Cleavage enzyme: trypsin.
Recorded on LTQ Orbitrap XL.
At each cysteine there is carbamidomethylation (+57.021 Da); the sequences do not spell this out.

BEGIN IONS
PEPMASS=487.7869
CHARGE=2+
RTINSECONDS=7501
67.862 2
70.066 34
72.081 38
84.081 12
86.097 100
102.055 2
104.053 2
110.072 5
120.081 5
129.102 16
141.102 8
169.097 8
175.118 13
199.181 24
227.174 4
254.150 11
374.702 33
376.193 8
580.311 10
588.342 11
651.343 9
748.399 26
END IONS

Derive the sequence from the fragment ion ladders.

The precursor is at m/z 487.7869, its charge is 2+, and its neutral mass is 973.559 Da.

y series read C-terminus first; origin at water plus a proton (19.018):
y1 175.118: +156.100 = R
y 580.311: +405.193 = a gap, left open
y 651.343: +71.032 = A
y 748.399: +97.056 = P
How far from the last y ion to MH+? 226.17 = perhaps L/I + L/I

The steps fix [gap 226.17]PA[gap 405.193]R, where a mass stands for residues that they leave open.

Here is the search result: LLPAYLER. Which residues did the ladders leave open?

LL accounts for the 226.17 gap (calc. 226.168).
YLE accounts for the 405.193 gap (calc. 405.190).
The peptide's calculated mass is 973.560 Da.

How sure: 98%
Labelled peaks:
mz,ion
70.066,imm P
86.097,imm L/I
102.055,imm E
141.102,internal-PA-CO
169.097,internal-PA
175.118,y1
199.181,a2
227.174,b2
374.702,y6++
580.311,y4
651.343,y5
748.399,y6